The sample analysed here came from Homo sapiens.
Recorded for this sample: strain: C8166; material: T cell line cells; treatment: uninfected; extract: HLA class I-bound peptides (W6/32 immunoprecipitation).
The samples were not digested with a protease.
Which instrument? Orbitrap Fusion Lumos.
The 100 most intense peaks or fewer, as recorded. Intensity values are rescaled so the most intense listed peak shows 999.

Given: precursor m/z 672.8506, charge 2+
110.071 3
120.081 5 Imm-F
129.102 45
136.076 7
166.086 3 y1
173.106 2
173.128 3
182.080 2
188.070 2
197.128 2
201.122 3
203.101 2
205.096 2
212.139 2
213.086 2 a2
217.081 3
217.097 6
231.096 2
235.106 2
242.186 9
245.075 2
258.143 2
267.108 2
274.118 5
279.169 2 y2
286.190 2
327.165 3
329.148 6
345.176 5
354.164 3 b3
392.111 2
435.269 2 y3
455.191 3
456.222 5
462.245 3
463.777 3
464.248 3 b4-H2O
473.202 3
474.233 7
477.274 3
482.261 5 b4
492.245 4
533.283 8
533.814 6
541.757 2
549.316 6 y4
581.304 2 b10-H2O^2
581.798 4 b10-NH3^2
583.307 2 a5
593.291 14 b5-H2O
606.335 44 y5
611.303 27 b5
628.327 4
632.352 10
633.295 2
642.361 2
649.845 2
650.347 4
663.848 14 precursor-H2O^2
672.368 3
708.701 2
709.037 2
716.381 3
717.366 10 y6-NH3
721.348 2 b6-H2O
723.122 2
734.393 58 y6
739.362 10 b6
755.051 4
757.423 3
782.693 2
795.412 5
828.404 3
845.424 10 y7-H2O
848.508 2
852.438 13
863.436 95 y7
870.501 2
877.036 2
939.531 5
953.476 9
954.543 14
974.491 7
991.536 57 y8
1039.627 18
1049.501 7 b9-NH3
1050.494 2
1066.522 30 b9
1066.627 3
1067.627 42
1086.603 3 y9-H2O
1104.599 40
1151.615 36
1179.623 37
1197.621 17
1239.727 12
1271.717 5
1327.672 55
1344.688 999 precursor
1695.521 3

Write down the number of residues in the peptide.
Number of residues: 11.

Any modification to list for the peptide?
Yes, it has cyclisation to pyroglutamate on the N-terminus.

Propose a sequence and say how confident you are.
(-17.03)-QELKEQGNRLF
Estimated confidence: 0.99

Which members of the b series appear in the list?
b3, b4, b5, b6 and b9.